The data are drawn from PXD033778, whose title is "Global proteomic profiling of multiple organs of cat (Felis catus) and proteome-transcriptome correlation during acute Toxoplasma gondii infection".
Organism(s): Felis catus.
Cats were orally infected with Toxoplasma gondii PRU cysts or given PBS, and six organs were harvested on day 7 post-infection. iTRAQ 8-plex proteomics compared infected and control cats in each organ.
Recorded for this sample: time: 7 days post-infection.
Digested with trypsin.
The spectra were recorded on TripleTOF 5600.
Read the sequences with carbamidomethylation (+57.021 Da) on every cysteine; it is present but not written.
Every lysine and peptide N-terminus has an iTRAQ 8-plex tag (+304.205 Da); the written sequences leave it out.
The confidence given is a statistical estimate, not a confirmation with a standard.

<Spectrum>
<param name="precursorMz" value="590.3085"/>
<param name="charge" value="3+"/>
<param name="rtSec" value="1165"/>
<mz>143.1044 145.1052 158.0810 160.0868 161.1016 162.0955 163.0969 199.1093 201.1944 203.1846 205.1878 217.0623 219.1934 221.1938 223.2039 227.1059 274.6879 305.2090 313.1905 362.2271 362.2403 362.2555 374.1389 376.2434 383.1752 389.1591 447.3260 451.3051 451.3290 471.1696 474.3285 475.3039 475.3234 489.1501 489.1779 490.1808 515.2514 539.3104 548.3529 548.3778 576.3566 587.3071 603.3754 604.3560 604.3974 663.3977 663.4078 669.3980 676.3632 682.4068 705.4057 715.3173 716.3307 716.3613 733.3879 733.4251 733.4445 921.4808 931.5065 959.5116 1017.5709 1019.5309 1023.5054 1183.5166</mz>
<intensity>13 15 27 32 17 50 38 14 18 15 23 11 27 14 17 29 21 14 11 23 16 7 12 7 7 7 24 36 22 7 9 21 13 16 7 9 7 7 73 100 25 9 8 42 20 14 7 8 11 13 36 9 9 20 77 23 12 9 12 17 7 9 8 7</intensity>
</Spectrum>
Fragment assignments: 274.69 y2^2 | 362.24 b1 | 447.33 a2 | 451.33 y1 | 475.32 b2 | 548.38 y2 | 576.36 a3 | 604.36 b3 | 663.40 y3 | 733.43 b4 | 921.48 y5-18 | 959.51 b6 | 1019.53 y6-17
Top hit: GLEEPEM[+15.9949]DPK, 0.99
Chemical formula: C62[13C]14H125N17[15N]2O26S
Monoisotopic mass: 1767.9174 Da
Matched intensity: 27%
Bonds covered: 8 of 9
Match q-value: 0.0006
From protein: Uncharacterized protein (HNRNPUL2, A0ABI7YLJ9)
Species: Felis catus
Stretches of unproven order: P5-E6